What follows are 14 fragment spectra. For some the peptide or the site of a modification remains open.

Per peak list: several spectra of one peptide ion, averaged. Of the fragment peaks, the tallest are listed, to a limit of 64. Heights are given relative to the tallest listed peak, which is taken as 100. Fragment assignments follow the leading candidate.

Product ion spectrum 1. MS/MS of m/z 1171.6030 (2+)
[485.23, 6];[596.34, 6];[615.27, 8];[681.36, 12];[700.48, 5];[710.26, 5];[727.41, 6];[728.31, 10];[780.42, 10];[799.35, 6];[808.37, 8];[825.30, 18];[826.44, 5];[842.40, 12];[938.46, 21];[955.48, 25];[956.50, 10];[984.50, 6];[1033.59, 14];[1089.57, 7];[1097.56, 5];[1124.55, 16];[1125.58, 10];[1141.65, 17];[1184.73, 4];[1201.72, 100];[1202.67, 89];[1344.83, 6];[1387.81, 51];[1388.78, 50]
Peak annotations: 1033.59: y11, 1201.72: y13, 1387.81: y14, 808.37: y16^2+, 728.31: b6, 842.40: b7, 955.48: b8, 1141.65: b9, 485.23: y5-H2O, 1184.73: y13-NH3, 710.26: b6-H2O, 825.30: b7-NH3, 938.46: b8-NH3, 1124.55: b9-NH3, 700.48: a6, 826.44: b7-NH3 iso1, 956.50: b8 iso1, 1125.58: b9-NH3 iso1, 1202.67: y13 iso1, 1388.78: y14 iso1
Putative peptide: LDNQQENIWPAGTTATVVVTGK, 60%

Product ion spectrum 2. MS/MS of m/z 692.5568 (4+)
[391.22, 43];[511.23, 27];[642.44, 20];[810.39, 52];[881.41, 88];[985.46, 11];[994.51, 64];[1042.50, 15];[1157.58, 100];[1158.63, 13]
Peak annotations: 985.46: y9, 1042.50: y10, 391.22: y3-H2O, 1157.58: b11-H2O, 1158.63: b11-H2O iso1
Putative peptide: AVGLHYFSKGN[Deamidated]GENSYGGN[Deamidated]GDMTYAR, 50%; else AVGLHYFSKGNGEN[Deamidated]SYGGN[Deamidated]GDMTYAR, 10%

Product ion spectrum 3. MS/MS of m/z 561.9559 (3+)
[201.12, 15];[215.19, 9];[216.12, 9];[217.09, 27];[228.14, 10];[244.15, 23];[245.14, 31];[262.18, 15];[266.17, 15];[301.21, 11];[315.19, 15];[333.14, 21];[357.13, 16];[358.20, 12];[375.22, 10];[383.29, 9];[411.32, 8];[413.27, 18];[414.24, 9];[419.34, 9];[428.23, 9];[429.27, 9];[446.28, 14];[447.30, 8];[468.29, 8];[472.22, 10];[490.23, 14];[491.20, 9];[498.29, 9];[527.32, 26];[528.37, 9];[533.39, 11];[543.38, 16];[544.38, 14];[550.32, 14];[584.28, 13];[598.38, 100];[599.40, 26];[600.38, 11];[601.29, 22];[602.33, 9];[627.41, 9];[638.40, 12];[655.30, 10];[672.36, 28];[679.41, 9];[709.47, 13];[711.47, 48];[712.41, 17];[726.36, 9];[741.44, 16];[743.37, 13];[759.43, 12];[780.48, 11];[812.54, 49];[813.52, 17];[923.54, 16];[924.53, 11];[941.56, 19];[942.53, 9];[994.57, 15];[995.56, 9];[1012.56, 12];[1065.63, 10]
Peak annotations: 266.17: y2, 413.27: y3, 527.32: y4, 598.38: y5, 711.47: y6, 812.54: y7, 941.56: y8, 1012.56: y9, 244.15: b2, 357.13: b3, 472.22: b4, 601.29: b5, 672.36: b6, 743.37: b7, 584.28: b5-NH3, 627.41: b12-H2O^2+, 528.37: y4 iso1, 599.40: y5 iso1, 602.33: b5 iso1, 712.41: y6 iso1, 813.52: y7 iso1, 942.53: y8 iso1
Putative peptide: NELN[Deamidated]EAAETLANFL[Label:13C(6)]K, 70%; else N[Deamidated]ELNEAAETLANFL[Label:13C(6)]K, 30%

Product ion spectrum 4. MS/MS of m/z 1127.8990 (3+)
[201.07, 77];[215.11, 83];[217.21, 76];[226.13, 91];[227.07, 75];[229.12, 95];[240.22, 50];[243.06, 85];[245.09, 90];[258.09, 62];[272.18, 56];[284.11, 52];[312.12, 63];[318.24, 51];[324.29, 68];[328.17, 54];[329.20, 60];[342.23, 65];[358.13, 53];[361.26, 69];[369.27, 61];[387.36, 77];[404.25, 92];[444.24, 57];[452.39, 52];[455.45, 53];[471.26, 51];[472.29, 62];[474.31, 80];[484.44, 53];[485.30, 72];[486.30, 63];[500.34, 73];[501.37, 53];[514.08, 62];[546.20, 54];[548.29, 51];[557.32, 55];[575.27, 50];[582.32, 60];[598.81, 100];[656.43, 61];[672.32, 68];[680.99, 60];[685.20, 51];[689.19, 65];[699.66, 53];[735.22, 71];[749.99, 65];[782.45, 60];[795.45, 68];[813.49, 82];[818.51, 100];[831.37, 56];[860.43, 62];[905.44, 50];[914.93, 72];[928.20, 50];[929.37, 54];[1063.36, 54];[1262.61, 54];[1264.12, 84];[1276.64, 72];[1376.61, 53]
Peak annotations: 404.25: y3, 818.51: y7, 905.44: y8, 1262.61: y11, 1376.61: y12, 831.37: b9, 1276.64: b13 or y23^2+
Putative peptide: GTGTESGIQPQYGVPYGVTLNPFLSPFGLPC[Carbamidomethyl]K, 90%

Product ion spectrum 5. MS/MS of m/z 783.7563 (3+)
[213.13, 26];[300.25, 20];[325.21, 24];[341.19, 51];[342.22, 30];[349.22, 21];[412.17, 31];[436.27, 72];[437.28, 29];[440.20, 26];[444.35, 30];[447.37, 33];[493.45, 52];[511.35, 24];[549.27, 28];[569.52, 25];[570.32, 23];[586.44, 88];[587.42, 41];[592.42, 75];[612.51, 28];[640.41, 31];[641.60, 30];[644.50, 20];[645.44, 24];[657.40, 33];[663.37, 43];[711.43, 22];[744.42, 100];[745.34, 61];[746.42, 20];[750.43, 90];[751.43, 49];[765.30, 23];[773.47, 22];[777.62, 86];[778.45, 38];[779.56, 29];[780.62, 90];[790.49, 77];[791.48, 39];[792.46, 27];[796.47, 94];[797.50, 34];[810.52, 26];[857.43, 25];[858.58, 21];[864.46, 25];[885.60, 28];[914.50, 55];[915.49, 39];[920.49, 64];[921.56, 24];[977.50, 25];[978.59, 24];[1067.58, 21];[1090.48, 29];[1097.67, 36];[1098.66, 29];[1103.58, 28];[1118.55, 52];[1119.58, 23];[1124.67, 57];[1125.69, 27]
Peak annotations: 586.44: y5, 657.40: y6, 744.42: y7, 857.43: y8, 914.50: y9, 1118.55: y11, 777.62: y15^2+, 796.47: b7, 447.37: b8^2+, 1103.58: b10, 349.22: a3, 587.42: y5 iso1, 745.34: y7 iso1, 797.50: b7 iso1, 915.49: y9 iso1, 1119.58: y11 iso1
Putative peptide: L[Label:13C(6)]KEYNAAPPLQGFGISAPDQVK, 90%

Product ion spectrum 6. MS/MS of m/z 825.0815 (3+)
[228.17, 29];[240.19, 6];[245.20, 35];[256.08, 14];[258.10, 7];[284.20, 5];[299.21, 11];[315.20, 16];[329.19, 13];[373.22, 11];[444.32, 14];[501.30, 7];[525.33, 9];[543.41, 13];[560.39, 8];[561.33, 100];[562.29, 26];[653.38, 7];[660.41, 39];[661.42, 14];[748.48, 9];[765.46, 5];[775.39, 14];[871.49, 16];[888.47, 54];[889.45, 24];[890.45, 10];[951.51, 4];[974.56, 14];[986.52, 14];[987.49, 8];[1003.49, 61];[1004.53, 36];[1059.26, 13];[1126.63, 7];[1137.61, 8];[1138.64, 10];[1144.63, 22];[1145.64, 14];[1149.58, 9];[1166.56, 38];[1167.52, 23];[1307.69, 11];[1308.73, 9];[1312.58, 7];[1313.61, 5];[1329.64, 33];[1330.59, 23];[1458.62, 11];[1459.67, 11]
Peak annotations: 561.33: y5, 660.41: y6, 888.47: y8, 1003.49: y9, 1166.56: y10, 1329.64: y11, 1458.62: y12, 1059.26: y18^2+, 228.17: b3, 444.32: b5, 1144.63: b11, 1307.69: b12, 871.49: y8-NH3, 986.52: y9-NH3, 1149.58: y10-NH3, 1312.58: y11-NH3, 525.33: b6-H2O, 653.38: b7-H2O, 1126.63: b11-H2O, 329.19: a4, 543.41: b6 or y5-H2O, 562.29: y5 iso1, 661.42: y6 iso1, 889.45: y8 iso1, 987.49: y9-NH3 iso1, 1004.53: y9 iso1, 1145.64: b11 iso1, 1167.52: y10 iso1, 1308.73: b12 iso1, 1313.61: y11-NH3 iso1, 1330.59: y11 iso1, 1459.67: y12 iso1
Putative peptide: AVGESVQKPL[Label:13C(6)]EYYDNNVN[Deamidated]GTLR, 98%

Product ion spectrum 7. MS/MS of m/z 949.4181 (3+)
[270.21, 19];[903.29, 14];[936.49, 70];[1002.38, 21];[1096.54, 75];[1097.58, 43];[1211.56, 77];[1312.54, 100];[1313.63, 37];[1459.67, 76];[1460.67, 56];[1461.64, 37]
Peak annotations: 936.49: y8, 1096.54: y9, 1211.56: y10, 1312.54: y11, 1459.67: y12, 903.29: b9-NH3, 1002.38: b10-NH3, 1097.58: y9 iso1, 1313.63: y11 iso1, 1460.67: y12 iso1
Putative peptide: GDGFDNGAWVAPTVFTDC[Carbamidomethyl]SDDMTIVR, 60%

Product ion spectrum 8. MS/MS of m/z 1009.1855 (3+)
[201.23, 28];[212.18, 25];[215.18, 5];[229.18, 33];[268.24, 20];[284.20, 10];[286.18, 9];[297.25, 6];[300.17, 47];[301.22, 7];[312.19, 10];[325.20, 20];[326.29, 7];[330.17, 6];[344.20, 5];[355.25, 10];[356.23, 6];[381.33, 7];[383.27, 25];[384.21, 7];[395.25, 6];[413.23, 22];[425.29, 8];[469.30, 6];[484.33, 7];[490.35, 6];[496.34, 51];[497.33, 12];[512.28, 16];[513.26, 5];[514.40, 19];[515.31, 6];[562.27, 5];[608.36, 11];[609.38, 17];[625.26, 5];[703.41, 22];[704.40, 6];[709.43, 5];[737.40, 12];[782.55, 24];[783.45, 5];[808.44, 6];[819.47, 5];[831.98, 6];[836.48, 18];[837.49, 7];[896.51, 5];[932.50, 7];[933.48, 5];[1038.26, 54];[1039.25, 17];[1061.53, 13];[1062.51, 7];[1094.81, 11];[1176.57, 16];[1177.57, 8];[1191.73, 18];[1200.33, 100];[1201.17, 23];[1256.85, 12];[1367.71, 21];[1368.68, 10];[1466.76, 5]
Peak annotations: 490.35: y4, 703.41: y6, 932.50: y8, 1061.53: y9, 1176.57: y10, 1094.81: y20^2+, 1200.33: y22^2+, 1256.85: y23^2+, 229.18: b2, 300.17: b3, 413.23: b4, 514.40: b5, 344.20: y3-NH3, 212.18: b2-NH3, 395.25: b4-H2O, 496.34: b5-H2O, 609.38: b6-H2O, 201.23: a2, 497.33: b5-H2O iso1, 515.31: b5 iso1, 704.40: y6 iso1, 933.48: y8 iso1, 1062.51: y9 iso1, 1177.57: y10 iso1
Putative peptide: DIALTIPNL[Label:13C(6)]PADEVPVGKDENDNVEVSR, 90%

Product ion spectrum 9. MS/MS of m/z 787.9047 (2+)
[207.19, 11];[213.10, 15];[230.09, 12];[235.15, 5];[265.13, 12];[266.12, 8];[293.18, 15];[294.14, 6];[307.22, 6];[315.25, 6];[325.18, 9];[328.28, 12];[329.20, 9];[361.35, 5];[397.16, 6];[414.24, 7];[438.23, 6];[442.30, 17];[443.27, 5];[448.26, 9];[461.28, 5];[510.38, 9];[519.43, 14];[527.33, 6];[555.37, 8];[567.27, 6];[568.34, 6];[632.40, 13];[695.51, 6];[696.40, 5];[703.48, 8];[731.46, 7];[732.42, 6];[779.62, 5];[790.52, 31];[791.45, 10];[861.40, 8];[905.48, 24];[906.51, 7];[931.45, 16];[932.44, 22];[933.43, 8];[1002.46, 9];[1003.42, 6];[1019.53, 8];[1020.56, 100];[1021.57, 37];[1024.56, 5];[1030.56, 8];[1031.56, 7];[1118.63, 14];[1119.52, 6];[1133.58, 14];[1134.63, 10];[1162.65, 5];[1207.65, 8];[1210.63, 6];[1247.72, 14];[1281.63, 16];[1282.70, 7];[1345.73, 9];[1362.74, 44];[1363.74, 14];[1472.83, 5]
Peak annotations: 361.35: y3, 448.26: y4, 519.43: y5, 632.40: y6, 703.48: y7, 790.52: y8, 905.48: y9, 1020.56: y10, 1133.58: y11, 567.27: y11^2+, 1247.72: y12, 1362.74: y13, 731.46: y14^2+, 213.10: b2, 328.28: b3, 442.30: b4, 555.37: b5, 1002.46: y10-H2O, 1345.73: y13-NH3, 414.24: a4, 527.33: a5, 443.27: b4 iso1, 791.45: y8 iso1, 906.51: y9 iso1, 1003.42: y10-H2O iso1, 1021.57: y10 iso1, 1134.63: y11 iso1, 1363.74: y13 iso1
Putative peptide: IVDNIN[Deamidated]DSALASVSR, 99%

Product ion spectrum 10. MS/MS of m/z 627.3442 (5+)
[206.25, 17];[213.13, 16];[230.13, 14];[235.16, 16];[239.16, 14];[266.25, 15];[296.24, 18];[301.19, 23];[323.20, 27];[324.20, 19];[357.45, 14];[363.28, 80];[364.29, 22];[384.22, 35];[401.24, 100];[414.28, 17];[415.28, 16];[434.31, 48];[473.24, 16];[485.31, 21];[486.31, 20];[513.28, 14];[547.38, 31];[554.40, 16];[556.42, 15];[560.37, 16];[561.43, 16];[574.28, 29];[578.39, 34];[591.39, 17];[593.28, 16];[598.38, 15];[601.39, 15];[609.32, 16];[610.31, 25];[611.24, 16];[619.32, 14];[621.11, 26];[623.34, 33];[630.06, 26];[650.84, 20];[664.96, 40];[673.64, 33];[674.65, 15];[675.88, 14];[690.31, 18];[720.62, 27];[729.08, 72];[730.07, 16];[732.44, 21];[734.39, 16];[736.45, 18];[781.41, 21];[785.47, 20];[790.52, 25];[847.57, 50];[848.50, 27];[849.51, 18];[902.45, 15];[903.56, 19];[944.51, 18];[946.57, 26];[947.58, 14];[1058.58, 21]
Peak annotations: 266.25: y2, 363.28: y3, 547.38: y5, 790.52: y7, 847.57: y8, 946.57: y9, 619.32: b6, 732.44: b7, 785.47: b14^2+, 601.39: b6-H2O, 591.39: a6, 434.31: y4 or b4, 364.29: y3 iso1, 848.50: y8 iso1, 947.58: y9 iso1
Putative peptide: AKL[Label:13C(6)]DANLKDFEAQL[Label:13C(6)]ASTETQVGNELAPL[Label:13C(6)]K, 90%

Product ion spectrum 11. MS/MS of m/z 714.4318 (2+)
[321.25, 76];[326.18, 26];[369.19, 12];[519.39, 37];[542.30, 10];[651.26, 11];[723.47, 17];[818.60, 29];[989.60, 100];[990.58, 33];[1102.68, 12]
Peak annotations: 818.60: y8, 989.60: y10, 1102.68: y11, 326.18: b3, 990.58: y10 iso1
Putative peptide: Q[Gln->pyro-Glu]TLLGNSL[Label:13C(6)]VVVAPK, 60%

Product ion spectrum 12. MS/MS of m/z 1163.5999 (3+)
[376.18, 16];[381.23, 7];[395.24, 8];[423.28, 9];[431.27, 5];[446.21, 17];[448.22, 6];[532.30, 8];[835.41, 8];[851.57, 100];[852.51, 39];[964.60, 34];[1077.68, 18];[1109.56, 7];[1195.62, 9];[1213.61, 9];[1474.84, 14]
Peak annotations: 851.57: y8, 964.60: y9, 1077.68: y10, 1474.84: y14, 376.18: b3-NH3, 446.21: b4-H2O, 852.51: y8 iso1
Putative peptide: QTYALPAPPDLSGGAGTSSVSGPQGDILPVSNSTL[Label:13C(6)]K, 60%

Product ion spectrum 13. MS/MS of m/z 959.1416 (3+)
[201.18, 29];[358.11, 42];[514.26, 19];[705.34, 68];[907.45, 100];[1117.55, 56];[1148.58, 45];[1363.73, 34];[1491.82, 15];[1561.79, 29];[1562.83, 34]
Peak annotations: 705.34: y6, 907.45: y8, 1148.58: y10, 1561.79: y14, 201.18: a2, 1562.83: y14 iso1
Putative peptide: IDQLSSDVQTLNAKVDQLSN[Deamidated]DVNAMR, 55%

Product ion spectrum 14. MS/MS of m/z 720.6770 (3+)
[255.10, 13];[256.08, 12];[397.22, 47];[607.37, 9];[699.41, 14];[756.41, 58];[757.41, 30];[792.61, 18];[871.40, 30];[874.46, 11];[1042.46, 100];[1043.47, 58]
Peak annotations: 397.22: y3, 756.41: y6, 871.40: y7, 1042.46: y9, 699.41: b6-H2O, 757.41: y6 iso1, 1043.47: y9 iso1
Putative peptide: LETFLLEGSQGNDLMDYSK, 60%

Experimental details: Organism(s): Escherichia coli. Fragmentation type: HCD. MS2 resolution: low (0.5 m/z tolerance).